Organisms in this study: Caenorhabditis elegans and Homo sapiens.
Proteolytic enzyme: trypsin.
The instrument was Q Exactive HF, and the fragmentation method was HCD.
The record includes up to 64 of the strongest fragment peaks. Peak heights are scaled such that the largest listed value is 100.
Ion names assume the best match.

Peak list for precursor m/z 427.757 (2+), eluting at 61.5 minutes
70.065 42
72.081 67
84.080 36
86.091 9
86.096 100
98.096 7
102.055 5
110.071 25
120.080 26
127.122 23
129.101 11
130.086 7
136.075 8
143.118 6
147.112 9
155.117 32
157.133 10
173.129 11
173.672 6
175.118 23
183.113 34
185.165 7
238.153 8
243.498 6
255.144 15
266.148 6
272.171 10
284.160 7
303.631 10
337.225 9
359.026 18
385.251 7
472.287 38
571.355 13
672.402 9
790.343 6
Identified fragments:
- 175.12: y1
- 272.17: y2
- 472.29: y4
- 571.36: y5
- 284.16: b3
- 255.14: y2-NH3
- 266.15: b3-H2O
- 70.07: P immonium
- 72.08: V immonium
- 86.10: L/I immonium
Proposed sequence: SPVVLSPR
Match confidence: probable, 95%
Share of listed intensity explained: 48%
Bonds covered: 4 of 7
Protein's organism: Caenorhabditis elegans